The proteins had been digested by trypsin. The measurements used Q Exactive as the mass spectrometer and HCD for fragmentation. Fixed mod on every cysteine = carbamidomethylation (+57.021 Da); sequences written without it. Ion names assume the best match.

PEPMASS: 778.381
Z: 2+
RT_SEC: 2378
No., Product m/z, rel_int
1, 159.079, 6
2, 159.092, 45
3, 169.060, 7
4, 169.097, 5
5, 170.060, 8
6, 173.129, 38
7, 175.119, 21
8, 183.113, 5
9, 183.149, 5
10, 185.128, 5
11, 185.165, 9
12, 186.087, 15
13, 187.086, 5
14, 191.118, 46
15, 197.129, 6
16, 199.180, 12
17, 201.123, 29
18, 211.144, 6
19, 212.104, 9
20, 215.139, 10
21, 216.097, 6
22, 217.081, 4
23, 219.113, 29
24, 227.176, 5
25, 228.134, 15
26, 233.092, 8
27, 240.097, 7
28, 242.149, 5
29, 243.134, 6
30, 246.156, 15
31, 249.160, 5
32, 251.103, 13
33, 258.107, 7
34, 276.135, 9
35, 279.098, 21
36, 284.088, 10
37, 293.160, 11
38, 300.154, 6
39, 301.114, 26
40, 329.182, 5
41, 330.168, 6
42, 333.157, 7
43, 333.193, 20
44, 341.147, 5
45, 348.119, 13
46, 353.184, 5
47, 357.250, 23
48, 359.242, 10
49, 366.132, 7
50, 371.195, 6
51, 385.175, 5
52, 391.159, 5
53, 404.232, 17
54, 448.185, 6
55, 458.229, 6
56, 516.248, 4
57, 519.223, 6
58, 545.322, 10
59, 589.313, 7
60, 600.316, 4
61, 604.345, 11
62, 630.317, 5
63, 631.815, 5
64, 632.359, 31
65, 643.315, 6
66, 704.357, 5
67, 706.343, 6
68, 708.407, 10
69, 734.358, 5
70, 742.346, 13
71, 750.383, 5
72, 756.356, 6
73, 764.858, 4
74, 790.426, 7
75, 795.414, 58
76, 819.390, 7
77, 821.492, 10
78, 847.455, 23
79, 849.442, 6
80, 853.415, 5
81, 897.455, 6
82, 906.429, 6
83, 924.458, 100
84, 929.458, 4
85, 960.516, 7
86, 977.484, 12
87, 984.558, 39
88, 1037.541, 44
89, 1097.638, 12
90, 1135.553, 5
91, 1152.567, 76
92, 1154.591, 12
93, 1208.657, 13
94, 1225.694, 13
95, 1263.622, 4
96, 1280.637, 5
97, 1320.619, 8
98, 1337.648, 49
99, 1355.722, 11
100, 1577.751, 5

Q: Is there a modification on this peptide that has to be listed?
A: None to report.

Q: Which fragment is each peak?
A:
y_1 +R: 175.12
y_2 +A: 246.16
y_3 +L: 359.24
y_4 +W: 545.32
y_6 +YS: 795.41
y_7 +E: 924.46
y_8 +I: 1037.54
y_9 +D: 1152.57
y_10 +Q: 1280.64
y_11 +G: 1337.65
b_2 +AF: 219.11
b_3 +G: 276.14
b_5 +QD: 519.22
y_9-NH3: 1135.55
y_10-H2O++: 631.82
y_11-NH3: 1320.62
a_2: 191.12
int(LA): 185.13
int(GQ): 186.09
int(IE-CO): 215.14
int(YS-H2O): 233.09
int(IE): 243.13
int(YS): 251.10
int(GQD): 301.11
int(FGQ): 333.16
int(FGQD): 448.19
W immonium: 159.09

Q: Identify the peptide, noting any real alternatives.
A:
* AFGQDIEYSWLAR, confident, 99%

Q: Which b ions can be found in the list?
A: b2, b3 and b5.